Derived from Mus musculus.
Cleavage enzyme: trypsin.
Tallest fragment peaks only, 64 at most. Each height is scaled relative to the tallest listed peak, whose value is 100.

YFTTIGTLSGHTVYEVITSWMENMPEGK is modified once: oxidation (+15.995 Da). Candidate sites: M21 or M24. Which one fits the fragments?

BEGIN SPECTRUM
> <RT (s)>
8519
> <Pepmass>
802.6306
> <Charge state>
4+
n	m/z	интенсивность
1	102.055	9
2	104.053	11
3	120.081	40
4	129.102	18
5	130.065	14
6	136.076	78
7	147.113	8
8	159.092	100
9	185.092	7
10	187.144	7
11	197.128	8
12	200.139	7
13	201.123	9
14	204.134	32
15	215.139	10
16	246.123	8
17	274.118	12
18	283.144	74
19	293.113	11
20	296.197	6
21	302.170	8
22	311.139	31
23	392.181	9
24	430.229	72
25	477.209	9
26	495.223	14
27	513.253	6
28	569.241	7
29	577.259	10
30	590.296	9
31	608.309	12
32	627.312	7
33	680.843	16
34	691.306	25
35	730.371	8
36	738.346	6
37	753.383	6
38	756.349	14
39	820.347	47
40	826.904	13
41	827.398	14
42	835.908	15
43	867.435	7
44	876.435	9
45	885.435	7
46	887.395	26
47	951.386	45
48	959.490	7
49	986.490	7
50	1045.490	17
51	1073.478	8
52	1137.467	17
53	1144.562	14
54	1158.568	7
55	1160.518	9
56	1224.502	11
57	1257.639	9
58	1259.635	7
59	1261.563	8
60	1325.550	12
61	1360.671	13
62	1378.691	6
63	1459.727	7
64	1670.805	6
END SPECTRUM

On the basis of y5 at 577.259, y6 at 691.306 and y7 at 820.347, the site that fits is M24, not M21. The answer is M24, corresponding to YFTTIGTLSGHTVYEVITSWMENM(+15.99)PEGK.

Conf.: almost certain
Assigned peaks:
147.113: y1
204.134: y2
430.229: y4
577.259: y5
691.306: y6
820.347: y7
951.386: y8
1137.467: y9
569.241: y9 2+
1224.502: y10
1325.550: y11
311.139: b2
1378.691: b13
1670.805: b15
835.908: b15 2+
885.435: b16 2+
129.102: y1-H2O
627.312: y6-CH4SO
756.349: y7-CH4SO
887.395: y8-CH4SO
1073.478: y9-CH4SO
495.223: b4-H2O
608.309: b5-H2O
680.843: b13-H2O 2+
826.904: b15-H2O 2+
876.435: b16-H2O 2+
283.144: a2
187.144: internal-TI-CO
197.128: internal-TI-H2O
201.123: internal-LS
215.139: internal-TI
246.123: internal-SW-CO
274.118: internal-SW
293.113: internal-YE
302.170: internal-TLS
392.181: internal-VYE
102.055: E immonium
104.053: M immonium
120.081: F immonium
136.076: Y immonium
159.092: W immonium